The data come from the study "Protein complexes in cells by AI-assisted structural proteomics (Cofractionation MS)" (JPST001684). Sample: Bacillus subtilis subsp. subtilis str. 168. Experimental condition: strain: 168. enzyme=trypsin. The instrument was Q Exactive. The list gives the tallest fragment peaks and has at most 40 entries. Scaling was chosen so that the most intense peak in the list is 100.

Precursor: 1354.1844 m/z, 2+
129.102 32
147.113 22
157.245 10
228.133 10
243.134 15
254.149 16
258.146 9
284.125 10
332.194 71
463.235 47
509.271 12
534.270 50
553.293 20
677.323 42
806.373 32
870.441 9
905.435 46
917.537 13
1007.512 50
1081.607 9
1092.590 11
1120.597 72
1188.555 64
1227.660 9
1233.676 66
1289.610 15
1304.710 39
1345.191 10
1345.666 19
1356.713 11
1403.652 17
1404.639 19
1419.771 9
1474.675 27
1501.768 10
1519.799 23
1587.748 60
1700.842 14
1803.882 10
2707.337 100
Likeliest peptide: ELLNTLADHLLANTPADVEE(me)AMGQK (prob. 0.85)
Modified residues: methylation on E20 | Calculated monoisotopic mass: 2706.3534 Da | Precursor error: +0.3 ppm | Backbone bonds with an ion: 15 of 24 | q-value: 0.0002 | Protein: Elongation factor Ts (tsf, P80700) | Protein positions: 90-114 | Organism: Bacillus subtilis | Observed mass: 2706.354 Da
Peak identities: [(129.102, "y1-H2O"), (147.113, "y1"), (228.133, "internal LN"), (243.134, "b2"), (258.146, "y2-NH3"), (284.125, "internal PAD"), (332.194, "y3"), (463.235, "y4"), (534.270, "y5"), (553.293, "b5-H2O"), (677.323, "y6"), (806.373, "y7"), (870.441, "b8"), (905.435, "y8"), (1007.512, "b9"), (1120.597, "b10"), (1188.555, "y11"), (1233.676, "b11"), (1289.610, "y12"), (1304.710, "b12"), (1345.191, "prec-H2O^2"), (1345.666, "prec-NH3^2"), (1403.652, "y13"), (1474.675, "y14"), (1519.799, "b14"), (1587.748, "y15"), (1700.842, "y16"), (2707.337, "prec")]